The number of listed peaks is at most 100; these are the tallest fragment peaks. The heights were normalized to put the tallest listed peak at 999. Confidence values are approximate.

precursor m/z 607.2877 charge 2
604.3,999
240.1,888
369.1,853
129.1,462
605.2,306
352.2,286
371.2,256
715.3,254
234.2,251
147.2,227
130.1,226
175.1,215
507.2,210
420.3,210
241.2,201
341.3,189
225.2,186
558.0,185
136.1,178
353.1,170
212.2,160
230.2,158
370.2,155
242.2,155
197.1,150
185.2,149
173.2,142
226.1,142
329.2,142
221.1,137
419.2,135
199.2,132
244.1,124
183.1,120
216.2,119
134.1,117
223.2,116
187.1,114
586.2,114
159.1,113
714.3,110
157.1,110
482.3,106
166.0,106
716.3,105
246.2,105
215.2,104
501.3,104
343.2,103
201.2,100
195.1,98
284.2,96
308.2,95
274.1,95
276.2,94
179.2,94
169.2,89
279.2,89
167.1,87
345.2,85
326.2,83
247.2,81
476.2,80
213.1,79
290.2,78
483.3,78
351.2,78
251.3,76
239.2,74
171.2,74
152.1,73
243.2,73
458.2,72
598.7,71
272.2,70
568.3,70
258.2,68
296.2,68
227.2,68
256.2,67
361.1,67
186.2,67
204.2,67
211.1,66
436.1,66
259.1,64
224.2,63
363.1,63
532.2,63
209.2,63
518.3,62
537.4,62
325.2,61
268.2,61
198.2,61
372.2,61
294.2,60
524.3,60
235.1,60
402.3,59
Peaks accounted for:
  129.1 y1-H2O
  147.2 y1
  216.2 y2-H2O
  223.2 b2-NH3
  234.2 y2
  240.1 b2
  345.2 y3-H2O
  351.2 b3-H2O
  352.2 b3-NH3
  363.1 y3
  369.1 b3
  370.2 b3 isotope
  402.3 y4-H2O
  420.3 y4
  482.3 b4
  507.2 y5
  604.3 y6
  605.2 y6 isotope
  714.3 y7-H2O
  715.3 y7-NH3
  716.3 y7-NH3 isotope
Proposed sequence: (pyro)-QQELQPSGESK (confidence 99%)
Modifications: cyclisation to pyroglutamate on the N-terminus
Theoretical neutral mass: 1212.5622 Da
Error: -1.2 ppm
Protein match: Dystonin (Dst, Q91ZU6)
Protein positions: 1534-1544
Taxon: Mus musculus
Observed mass: 1212.561 Da
Residues the ladder does not order: Q1-Q2

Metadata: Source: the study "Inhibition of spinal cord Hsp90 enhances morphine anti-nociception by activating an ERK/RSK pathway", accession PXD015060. Taxonomy: Mus musculus. Sample details: material: spinal cord lysate; extract: SDS-PAGE gel slice, in-gel trypsin digest. The mass spectrometer was Orbitrap Fusion Lumos. Expect fragment mass errors of up to 0.5 m/z.